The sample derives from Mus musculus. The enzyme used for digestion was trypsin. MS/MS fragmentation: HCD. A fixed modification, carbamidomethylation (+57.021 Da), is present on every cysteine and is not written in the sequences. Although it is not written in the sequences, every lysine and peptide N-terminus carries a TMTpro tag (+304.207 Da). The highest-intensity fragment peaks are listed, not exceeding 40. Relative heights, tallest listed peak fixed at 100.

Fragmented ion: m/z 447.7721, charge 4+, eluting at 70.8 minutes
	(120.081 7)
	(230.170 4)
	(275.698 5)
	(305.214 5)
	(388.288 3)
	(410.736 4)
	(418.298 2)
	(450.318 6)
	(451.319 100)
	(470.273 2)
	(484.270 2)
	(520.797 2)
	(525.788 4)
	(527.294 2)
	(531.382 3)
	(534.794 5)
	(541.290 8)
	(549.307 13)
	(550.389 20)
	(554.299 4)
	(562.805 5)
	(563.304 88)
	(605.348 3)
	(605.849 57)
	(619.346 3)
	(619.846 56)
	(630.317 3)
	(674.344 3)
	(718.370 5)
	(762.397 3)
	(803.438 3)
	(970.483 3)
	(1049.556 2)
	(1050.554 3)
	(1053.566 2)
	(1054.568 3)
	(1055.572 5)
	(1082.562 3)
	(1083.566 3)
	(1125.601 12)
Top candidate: DRPFFTGLVK
Posterior probability: 0.98
Alternatives: none found
Modified residues: only the fixed ones | Intensity explained: 68% | Bonds covered: 6 of 9 | Order not shown by the fragments: D1-F4
Fragment matches:
451.319: y1
550.389: y2
275.698: y2++
410.736: b4++
484.270: b5++
534.794: b6++
1125.601: b7
563.304: b7++
619.846: b8++
803.438: b4-NH3
525.788: b6-H2O++
554.299: b7-H2O++
120.081: F immonium
305.214: whole tag